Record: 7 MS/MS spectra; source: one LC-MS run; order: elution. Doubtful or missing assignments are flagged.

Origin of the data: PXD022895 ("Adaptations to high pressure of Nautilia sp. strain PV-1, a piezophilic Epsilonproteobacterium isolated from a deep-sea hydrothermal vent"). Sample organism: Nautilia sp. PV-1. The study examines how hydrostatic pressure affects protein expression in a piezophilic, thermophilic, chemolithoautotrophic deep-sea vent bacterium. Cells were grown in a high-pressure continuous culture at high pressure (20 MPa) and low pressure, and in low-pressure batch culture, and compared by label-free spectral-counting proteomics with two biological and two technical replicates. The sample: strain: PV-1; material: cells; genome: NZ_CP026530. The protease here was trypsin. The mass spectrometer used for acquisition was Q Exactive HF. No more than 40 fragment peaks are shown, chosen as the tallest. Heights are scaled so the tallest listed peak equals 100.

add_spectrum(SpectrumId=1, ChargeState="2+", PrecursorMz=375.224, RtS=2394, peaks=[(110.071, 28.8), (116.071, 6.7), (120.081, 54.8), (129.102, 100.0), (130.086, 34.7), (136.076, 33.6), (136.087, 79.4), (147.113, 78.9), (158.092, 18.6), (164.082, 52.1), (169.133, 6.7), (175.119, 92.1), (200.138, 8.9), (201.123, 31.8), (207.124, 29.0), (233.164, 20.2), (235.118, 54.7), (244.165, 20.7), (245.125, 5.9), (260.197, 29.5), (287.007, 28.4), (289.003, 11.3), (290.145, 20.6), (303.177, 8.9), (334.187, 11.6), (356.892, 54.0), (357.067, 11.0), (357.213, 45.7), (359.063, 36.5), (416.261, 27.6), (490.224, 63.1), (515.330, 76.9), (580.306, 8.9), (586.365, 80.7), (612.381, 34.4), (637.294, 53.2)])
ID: [Delta:H(2)C(2)]-HAVIAGR
How sure: 85%
Theoretical neutral mass: 748.4344 Da; From protein: Thiazole synthase (thiG, B9L7B6); Precursor neutral mass: 748.433 Da; Order not fixed by the main ion series: A5-G6
Peak identities: imm. H = 110.071 | a1 = 136.087 | y1-NH3 = 158.092 | b1 = 164.082 | y1 = 175.119 | a2 = 207.124 | b2 = 235.118 | y3 = 303.177 | b3 = 334.187 | y4 = 416.261 | y5 = 515.330 | y6 = 586.365

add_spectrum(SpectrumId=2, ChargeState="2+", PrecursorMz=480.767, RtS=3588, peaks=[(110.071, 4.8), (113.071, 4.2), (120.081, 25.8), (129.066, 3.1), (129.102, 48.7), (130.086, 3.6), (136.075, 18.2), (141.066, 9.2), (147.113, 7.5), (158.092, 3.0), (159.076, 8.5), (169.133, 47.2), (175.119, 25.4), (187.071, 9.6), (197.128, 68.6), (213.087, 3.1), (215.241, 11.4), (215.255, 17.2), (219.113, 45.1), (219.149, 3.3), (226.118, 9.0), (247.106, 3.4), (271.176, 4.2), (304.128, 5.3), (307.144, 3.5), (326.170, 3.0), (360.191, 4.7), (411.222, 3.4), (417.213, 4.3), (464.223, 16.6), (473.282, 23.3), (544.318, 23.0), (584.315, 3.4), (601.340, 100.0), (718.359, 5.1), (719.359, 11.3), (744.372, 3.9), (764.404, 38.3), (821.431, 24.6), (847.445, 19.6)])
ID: [Delta:H(2)C(2)]-LGYGAGQIR
How sure: 85%
Theoretical neutral mass: 959.5189 Da; From protein: Malate dehydrogenase (mdh, B9L5I9); Precursor neutral mass: 959.519 Da; Order not fixed by the main ion series: G6-I8
Peak identities: int. GA = 129.066 | imm. Y = 136.075 | y1-NH3 = 158.092 | a2 = 169.133 | y1 = 175.119 | b2 = 197.128 | y2-NH3 = 271.176 | b3 = 360.191 | b4 = 417.213 | y4 = 473.282 | y5 = 544.318 | y6-NH3 = 584.315 | y6 = 601.340 | y7 = 764.404 | y8 = 821.431

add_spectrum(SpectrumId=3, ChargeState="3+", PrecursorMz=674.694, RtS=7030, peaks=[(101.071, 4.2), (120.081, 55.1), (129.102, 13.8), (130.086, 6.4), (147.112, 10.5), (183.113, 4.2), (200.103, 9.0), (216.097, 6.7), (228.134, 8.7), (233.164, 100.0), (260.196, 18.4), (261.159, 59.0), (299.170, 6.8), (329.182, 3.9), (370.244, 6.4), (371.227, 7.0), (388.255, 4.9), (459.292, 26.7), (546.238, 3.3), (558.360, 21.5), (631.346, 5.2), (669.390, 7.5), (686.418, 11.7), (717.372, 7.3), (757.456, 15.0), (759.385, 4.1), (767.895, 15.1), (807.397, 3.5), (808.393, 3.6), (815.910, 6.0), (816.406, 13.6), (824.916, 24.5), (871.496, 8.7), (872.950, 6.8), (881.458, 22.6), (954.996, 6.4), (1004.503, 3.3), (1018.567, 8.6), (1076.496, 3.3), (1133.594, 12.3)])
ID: none found
Precursor neutral mass: 2021.060 Da

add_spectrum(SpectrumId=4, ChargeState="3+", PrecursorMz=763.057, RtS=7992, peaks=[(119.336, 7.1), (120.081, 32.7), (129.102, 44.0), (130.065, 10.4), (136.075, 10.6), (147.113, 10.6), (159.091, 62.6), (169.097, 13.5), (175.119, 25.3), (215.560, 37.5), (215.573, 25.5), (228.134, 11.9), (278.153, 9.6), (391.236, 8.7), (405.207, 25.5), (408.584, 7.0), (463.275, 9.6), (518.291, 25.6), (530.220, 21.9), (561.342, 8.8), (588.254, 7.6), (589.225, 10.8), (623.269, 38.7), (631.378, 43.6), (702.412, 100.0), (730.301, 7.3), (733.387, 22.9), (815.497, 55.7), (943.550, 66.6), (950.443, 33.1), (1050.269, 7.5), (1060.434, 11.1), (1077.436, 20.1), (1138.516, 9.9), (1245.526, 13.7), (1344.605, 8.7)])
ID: [Delta:H(2)C(2)]-FGNDEKDTGSPAVQIALLTER
How sure: 60%
Precursor neutral mass: 2286.149 Da
Peak identities: imm. F = 120.081 | int. PA = 169.097 | y1 = 175.119 | int. VQ = 228.134 | y3 = 405.207 | y8-H2O²⁺ = 463.275 | y4 = 518.291 | b10-H2O²⁺ = 530.220 | b5 = 589.225 | b12²⁺ = 623.269 | y5 = 631.378 | y6 = 702.412 | y7 = 815.497 | y8 = 943.550 | b10-NH3 = 1060.434 | b10 = 1077.436 | b12 = 1245.526 | b13 = 1344.605

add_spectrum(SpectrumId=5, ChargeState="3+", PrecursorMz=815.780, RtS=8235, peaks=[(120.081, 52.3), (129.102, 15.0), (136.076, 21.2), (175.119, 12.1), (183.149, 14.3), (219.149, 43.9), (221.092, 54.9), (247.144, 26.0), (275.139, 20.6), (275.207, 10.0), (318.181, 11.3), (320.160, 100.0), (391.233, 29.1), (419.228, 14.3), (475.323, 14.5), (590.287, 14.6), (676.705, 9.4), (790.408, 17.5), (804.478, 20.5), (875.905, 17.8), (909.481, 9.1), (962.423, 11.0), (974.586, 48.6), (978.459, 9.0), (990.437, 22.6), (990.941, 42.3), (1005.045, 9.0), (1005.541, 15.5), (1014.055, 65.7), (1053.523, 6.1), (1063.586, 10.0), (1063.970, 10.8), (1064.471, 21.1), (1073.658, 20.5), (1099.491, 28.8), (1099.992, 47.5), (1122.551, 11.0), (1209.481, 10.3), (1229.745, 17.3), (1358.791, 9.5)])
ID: unassigned
Precursor neutral mass: 2444.318 Da

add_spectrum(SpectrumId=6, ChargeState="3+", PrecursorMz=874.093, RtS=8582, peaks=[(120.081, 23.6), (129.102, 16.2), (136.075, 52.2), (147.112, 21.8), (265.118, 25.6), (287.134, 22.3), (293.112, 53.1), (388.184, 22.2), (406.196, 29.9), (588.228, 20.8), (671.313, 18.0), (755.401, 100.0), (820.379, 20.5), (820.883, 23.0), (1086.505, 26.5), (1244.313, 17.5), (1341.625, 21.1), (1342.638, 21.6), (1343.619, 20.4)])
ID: EYLLVFNTPGGSPSASDEFNAYLK at M+1
How sure: 90%
Theoretical neutral mass: 2618.2540 Da; From protein: PfaP (NAMH_0290, B9L7V5); Precursor neutral mass: 2619.257 Da (M+1 peak); Order not fixed by the main ion series: E1-Y2, L4-T8, P9-S12, P13-A15, S16-E18, F19-L23
Peak identities: imm. F = 120.081 | y1-H2O = 129.102 | imm. Y = 136.075 | y1 = 147.112 | a2 = 265.118 | b2 = 293.112 | b3-H2O = 388.184 | b3 = 406.196 | y12²⁺ = 671.313 | y6 = 755.401 | y16²⁺ = 820.379 | y16²⁺+i = 820.883 | y9 = 1086.505 | y12 = 1341.625 | y12+i = 1342.638

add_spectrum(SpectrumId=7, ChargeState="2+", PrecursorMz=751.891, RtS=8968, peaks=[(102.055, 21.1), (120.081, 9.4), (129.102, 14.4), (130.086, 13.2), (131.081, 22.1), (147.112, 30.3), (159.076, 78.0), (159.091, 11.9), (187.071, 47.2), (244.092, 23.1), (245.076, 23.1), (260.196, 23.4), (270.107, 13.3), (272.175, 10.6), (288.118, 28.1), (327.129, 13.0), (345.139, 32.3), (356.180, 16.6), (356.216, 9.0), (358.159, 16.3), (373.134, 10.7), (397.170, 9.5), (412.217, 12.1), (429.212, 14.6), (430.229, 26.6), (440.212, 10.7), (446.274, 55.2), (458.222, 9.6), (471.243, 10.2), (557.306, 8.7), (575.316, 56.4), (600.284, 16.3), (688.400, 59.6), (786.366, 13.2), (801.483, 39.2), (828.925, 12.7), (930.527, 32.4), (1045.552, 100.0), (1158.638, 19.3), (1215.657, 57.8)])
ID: not identified
Precursor neutral mass: 1501.767 Da